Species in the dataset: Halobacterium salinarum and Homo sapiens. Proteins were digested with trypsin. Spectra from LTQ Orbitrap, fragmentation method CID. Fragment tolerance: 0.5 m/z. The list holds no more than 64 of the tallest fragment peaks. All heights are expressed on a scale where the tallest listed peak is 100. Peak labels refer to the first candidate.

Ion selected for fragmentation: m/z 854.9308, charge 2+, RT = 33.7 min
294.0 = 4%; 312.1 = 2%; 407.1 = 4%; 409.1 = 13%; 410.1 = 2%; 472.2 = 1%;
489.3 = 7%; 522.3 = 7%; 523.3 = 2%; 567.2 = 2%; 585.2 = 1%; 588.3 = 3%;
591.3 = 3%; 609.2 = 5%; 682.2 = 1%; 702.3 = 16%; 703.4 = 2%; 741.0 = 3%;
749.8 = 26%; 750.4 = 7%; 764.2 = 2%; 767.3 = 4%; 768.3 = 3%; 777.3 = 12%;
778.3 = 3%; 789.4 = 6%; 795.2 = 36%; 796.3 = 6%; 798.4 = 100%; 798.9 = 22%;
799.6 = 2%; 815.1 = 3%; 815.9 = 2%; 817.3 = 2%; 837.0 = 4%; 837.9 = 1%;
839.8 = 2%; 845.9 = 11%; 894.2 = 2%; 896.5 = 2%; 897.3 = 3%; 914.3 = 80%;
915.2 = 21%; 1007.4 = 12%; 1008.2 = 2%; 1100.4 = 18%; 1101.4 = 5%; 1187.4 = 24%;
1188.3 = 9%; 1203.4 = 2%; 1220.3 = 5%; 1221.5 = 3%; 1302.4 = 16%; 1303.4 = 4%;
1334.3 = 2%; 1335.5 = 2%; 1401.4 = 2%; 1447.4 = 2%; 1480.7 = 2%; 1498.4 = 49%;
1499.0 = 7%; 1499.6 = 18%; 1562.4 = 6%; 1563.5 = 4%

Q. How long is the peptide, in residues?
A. Residues: 15.

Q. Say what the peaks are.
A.
y14^2+: 798.4
y8: 914.3
y13: 1498.4
b7: 795.2
y13^2+: 749.8
y10: 1187.4
y8 isotope: 915.2
y9: 1100.4
y6: 702.3
y11: 1302.4
y7^2+: 409.1
b7-H2O: 777.3
b9: 1007.4
parent-H2O^2+: 845.9
y10 isotope: 1188.3
b5: 522.3
y4: 489.3
b14: 1562.4
b7 isotope: 796.3
y14-H2O^2+: 789.4
y9 isotope: 1101.4
b11: 1220.3
b6: 609.2
b4: 407.1
a7: 767.3
y11 isotope: 1303.4
b14 isotope: 1563.5
y8-NH3: 897.3
y5: 588.3
b6-H2O: 591.3
b11 isotope: 1221.5
b7-H2O isotope: 778.3
b11-NH3: 1203.4
y13-H2O: 1480.7
y6 isotope: 703.4
b9 isotope: 1008.2
b5 isotope: 523.3

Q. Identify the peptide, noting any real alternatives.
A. LPPVDSWPDNVNLDK
Posterior probability: 0.99
Next best: none close

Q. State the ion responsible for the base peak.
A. Identity of m/z 798.4: y14^2+ - the last 14 residues (PPVDSWPDNVNLDK), charge 2+.